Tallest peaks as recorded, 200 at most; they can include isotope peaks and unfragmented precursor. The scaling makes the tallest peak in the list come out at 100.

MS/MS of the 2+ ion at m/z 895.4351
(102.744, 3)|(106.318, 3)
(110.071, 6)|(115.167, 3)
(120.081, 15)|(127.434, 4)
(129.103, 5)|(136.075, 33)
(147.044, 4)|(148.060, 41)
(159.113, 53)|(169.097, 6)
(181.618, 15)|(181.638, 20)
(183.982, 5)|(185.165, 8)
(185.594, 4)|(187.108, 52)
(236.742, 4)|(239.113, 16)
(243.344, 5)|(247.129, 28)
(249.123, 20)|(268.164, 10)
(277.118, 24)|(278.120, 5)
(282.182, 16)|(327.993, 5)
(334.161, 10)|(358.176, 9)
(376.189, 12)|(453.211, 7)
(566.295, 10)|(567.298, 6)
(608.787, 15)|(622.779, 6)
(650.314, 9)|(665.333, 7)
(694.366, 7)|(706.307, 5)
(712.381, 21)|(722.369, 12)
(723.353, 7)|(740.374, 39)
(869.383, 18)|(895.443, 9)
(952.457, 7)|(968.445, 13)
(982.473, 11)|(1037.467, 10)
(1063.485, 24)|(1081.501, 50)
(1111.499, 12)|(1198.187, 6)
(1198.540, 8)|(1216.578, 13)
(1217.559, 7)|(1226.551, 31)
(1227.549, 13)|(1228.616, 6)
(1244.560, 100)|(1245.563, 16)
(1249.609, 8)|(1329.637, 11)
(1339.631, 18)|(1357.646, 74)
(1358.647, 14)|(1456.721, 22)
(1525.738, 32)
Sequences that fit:
#1 EFVINHPDEYLVSVE	99%
Modified residues: none
Calculated mass: 1788.8570 Da
Mass error: -0.8 ppm
Matched intensity: 72%
Specificity: one end was not made by the enzyme
Stretches of unproven order: E1-F2, I4-H6, P7-D8
Fragment assignments: 110.071 = immonium H, 120.081 = immonium F, 136.075 = immonium Y, 148.060 = y1, 159.113 = int VS-CO, 169.097 = int VS-H2O, 187.108 = int VS, 247.129 = y2, 249.123 = a2, 277.118 = b2, 278.120 = b2 isotope, 334.161 = y3, 358.176 = b3-H2O, 376.189 = b3, 622.779 = b10 2+, 712.381 = a6, 722.369 = b6-H2O, 723.353 = b6-NH3, 740.374 = b6, 895.443 = prec 2+, 952.457 = b8, 1063.485 = b9-H2O, 1081.501 = b9, 1226.551 = b10-H2O, 1227.549 = b10-H2O isotope, 1244.560 = b10, 1245.563 = b10 isotope, 1339.631 = b11-H2O, 1357.646 = b11, 1358.647 = b11 isotope, 1456.721 = b12, 1525.738 = b13-H2O

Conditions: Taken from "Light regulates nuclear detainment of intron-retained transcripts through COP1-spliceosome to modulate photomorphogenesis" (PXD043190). Sample species: Arabidopsis thaliana. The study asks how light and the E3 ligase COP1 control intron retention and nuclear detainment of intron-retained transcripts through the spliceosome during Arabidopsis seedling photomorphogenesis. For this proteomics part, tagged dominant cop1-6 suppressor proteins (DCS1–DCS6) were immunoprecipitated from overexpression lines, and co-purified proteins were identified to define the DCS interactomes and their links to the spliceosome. Proteins were cut into peptides with trypsin. The fragmentation method was HCD, and the measurements were made on Orbitrap Fusion.